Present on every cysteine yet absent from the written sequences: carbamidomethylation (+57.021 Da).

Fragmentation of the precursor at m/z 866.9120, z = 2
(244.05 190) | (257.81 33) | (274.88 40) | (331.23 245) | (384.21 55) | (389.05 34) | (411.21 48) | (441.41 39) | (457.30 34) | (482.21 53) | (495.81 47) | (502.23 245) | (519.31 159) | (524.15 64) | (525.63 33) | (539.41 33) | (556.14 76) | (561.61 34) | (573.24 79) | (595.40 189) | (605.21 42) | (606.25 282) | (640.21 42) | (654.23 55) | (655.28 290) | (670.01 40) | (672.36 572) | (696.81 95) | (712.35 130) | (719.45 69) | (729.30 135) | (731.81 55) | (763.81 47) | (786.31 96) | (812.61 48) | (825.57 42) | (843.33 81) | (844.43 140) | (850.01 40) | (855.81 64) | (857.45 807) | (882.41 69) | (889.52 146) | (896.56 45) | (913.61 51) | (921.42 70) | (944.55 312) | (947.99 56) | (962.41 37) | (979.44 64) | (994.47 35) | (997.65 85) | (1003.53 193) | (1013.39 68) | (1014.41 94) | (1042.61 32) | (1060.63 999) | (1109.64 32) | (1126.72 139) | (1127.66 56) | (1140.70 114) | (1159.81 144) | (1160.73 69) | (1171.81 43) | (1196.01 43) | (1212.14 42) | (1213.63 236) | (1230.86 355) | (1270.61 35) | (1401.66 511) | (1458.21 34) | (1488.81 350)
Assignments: 244.05 -> y2 | 331.23 -> y3 | 519.31 -> y5 | 606.25 -> y6 | 719.45 -> y7 | 889.52 -> y9 | 1003.53 -> y11 | 1060.63 -> y12 | 1159.81 -> y13 | 1230.86 -> y14 | 672.36 -> y15++ | 729.30 -> y16++ | 844.43 -> b9 | 1014.41 -> b11 | 1042.61 -> y12-H2O | 1213.63 -> y14-NH3 | 655.28 -> b6-H2O | 712.35 -> b7-H2O | 1109.64 -> b12-H2O | 502.23 -> y5-NH3 or y11++ | 857.45 -> p-H2O++ | 1160.73 -> y13 isotope
Suggested sequence: DCNIAVGGGGILSGMSPK
Chance of being right: 99%
Elemental formula: C71H121N21O25S2; Explained intensity: 59%; Bond coverage: 12 of 17

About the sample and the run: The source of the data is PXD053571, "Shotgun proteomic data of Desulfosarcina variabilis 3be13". The sample is from Desulfosarcina variabilis str. Montpellier. Digestion of the proteins employed trypsin. These spectra were measured on Bruker Daltonics amaZon series. Expect fragment mass errors of up to 0.5 m/z.